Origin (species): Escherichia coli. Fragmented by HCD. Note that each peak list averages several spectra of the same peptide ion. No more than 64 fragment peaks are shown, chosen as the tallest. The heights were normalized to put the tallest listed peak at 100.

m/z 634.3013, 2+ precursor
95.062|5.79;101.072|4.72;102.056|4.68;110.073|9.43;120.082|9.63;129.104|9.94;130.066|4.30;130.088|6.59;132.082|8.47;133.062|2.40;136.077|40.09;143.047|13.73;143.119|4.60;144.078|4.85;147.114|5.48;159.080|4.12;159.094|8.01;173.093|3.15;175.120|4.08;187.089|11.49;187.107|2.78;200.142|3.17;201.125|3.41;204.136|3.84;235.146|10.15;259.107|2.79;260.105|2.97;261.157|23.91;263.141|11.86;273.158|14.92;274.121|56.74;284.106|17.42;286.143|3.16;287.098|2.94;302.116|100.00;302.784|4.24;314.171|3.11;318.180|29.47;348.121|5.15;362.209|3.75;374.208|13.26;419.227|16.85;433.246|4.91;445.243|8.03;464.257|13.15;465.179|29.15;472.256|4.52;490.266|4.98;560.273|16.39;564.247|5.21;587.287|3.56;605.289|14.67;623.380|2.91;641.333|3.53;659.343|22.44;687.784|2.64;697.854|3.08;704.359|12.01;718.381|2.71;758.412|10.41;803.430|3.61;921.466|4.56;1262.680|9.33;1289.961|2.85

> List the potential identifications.
DWYVVDATGK(+114.04)
Confidence in the match: high

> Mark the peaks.
261.157: y1, 318.180: y2, 419.227: y3, 490.266: y4, 605.289: y5, 704.359: y6, 803.430: y7, 302.116: b2, 465.179: b3, 564.247: b4, 472.256: y4-18, 587.287: y5-18, 284.106: b2-18, 274.121: a2, 159.080: int TG, 173.093: int AT, 235.146: int YV-28, 263.141: int YV, 286.143: int VDA, 314.171: int VVD, 362.209: int YVV, 136.077: immonium Y, 159.094: immonium W

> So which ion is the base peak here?
The ion observed at m/z 302.116 is b2. It represents the first 2 residues (DW), charge 1+.

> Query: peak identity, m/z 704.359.
The ion at m/z 704.359 is y6, corresponding to the last 6 residues (VDATGK), charge 1+.

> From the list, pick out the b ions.
b2, b3 and b4.

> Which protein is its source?
Large ribosomal subunit protein uL13 (rplM, P0AA10), residues 14 to 23.